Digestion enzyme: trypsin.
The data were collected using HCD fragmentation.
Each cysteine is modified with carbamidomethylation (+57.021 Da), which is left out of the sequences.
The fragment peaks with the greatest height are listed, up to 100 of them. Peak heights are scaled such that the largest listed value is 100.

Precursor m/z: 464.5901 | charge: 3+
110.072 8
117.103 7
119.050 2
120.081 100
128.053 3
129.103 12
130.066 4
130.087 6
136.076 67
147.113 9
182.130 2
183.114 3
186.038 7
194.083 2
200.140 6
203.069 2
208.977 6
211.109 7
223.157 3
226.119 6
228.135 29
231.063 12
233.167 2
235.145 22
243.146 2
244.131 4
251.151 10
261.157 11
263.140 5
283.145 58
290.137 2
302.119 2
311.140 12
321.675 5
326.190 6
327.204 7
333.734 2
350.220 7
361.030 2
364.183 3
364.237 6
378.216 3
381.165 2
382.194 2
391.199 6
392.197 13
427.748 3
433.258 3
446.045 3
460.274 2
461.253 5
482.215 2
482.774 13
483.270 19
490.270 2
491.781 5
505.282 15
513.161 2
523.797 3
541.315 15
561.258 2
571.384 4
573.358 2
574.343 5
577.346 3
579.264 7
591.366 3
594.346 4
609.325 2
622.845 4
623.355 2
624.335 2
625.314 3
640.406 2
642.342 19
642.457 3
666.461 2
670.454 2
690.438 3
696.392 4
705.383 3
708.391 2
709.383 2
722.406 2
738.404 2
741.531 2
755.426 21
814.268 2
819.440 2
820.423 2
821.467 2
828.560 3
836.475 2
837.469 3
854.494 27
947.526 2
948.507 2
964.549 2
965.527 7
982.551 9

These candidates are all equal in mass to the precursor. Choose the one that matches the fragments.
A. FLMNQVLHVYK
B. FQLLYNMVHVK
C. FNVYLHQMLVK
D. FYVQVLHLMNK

Option D.

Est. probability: 0.99
Peak annotations: 147.113: y1, 261.157: y2, 392.197: y3, 505.282: y4, 642.342: y5, 321.675: y5(2+), 755.426: y6, 378.216: y6(2+), 854.494: y7, 427.748: y7(2+), 982.551: y8, 491.781: y8(2+), 541.315: y9(2+), 622.845: y10(2+), 311.140: b2, 129.103: y1-H2O, 130.087: y1-NH3, 243.146: y2-H2O, 244.131: y2-NH3, 625.314: y5-NH3, 738.404: y6-NH3, 837.469: y7-NH3, 965.527: y8-NH3, 483.270: y8-NH3(2+), 283.145: a2, 200.140: int. VQ-CO, 223.157: int. LH-CO, 228.135: int. VQ, 235.145: int. YV-CO, 251.151: int. LH, 263.140: int. YV, 327.204: int. VQV, 350.220: int. VLH, 364.237: int. LHL, 382.194: int. HLM, 391.199: int. YVQ, 490.270: int. YVQV, 110.072: imm H, 120.081: imm F, 136.076: imm Y